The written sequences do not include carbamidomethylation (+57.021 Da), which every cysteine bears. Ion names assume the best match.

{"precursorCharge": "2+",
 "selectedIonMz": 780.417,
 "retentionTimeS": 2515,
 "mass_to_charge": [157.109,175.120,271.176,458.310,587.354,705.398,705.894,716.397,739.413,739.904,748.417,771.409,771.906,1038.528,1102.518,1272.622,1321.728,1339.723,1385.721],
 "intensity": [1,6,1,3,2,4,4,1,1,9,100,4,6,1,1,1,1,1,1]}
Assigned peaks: 175.12 -> y1 +R | 458.31 -> y4 +GIL | 587.35 -> y5 +E | 716.40 -> y6 +E | 1102.52 -> b9 | 1272.62 -> b11 +GI | 1385.72 -> b12 +L | 157.11 -> y1-H2O | 271.18 -> y2-NH3 | 1339.72 -> y12-CH4SO | 1038.53 -> b9-CH4SO | 748.42 -> prec-CH4SO++ | 771.41 -> prec-H2O++ | 771.91 -> prec-NH3++
Shortlist:
1) RLLGQM[+15.9949]EEEGILR, 90%
Mods: oxidation on M6
Elemental formula: C65H114N20O22S
Monoisotopic mass: 1558.8137 Da
Cleavages seen: 5 of 12
From protein: Phosphoenolpyruvate carboxykinase, cytosolic [GTP] (PCK1, P35558)
Species: Homo sapiens
Neutral mass: 1558.819 Da
Cleavage: one end was not made by the enzyme
Stretches of unproven order: R1-E7, G10-I11

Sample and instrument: Source organism: Homo sapiens. Protease: trypsin. Fragmentation was carried out by HCD, with Q Exactive as the instrument.